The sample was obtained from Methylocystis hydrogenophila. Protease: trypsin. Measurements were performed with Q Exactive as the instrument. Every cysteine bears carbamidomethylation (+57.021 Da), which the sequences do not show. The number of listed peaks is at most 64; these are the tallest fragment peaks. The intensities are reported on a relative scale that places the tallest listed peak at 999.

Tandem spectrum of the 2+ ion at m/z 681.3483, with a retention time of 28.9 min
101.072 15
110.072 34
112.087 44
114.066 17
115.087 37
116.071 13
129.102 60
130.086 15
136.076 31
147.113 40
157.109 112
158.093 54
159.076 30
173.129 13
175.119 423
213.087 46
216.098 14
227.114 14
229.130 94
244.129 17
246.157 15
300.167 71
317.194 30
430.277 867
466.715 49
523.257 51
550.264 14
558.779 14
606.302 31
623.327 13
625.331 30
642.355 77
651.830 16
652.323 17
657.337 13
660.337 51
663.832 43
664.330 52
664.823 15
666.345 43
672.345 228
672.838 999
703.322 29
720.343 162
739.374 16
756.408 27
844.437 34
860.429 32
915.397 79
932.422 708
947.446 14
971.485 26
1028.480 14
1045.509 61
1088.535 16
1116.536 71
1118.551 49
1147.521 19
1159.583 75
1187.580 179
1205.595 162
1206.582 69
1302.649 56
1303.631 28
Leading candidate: RSFSQNPDLAAR
Certainty: 99%
Theoretical neutral mass: 1360.6848 Da
Mass error: -2.0 ppm
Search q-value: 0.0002
From protein: General stress protein (EHO51_14410, A0A3G8M9A6)
Residues: 35-46
Precursor neutral mass: 1360.682 Da
Residues whose order the peaks leave open: S4-Q5, P7-D8
Fragment annotation:
101.072  immonium Q
112.087  immonium R-NH3
157.109  y(1)-H2O
158.093  y(1)-NH3
175.119  y(1)
213.087  internal PD
216.098  internal SQ
227.114  b(2)-NH3
229.130  y(2)-NH3
246.157  y(2)
300.167  y(3)-NH3
317.194  y(3)
430.277  y(4)
466.715  b(8) 2+
523.257  b(9) 2+
550.264  b(10)-NH3 2+
558.779  b(10) 2+
606.302  b(5)
625.331  y(6)-NH3
642.355  y(6)
672.345  parent-H2O 2+
672.838  parent-NH3 2+
703.322  b(6)-NH3
720.343  b(6)
739.374  y(7)-NH3
756.408  y(7)
915.397  b(8)-NH3
932.422  b(8)
971.485  y(9)
1028.480  b(9)-NH3
1045.509  b(9)
1116.536  b(10)
1118.551  y(10)
1159.583  a(11)
1187.580  b(11)
1205.595  y(11)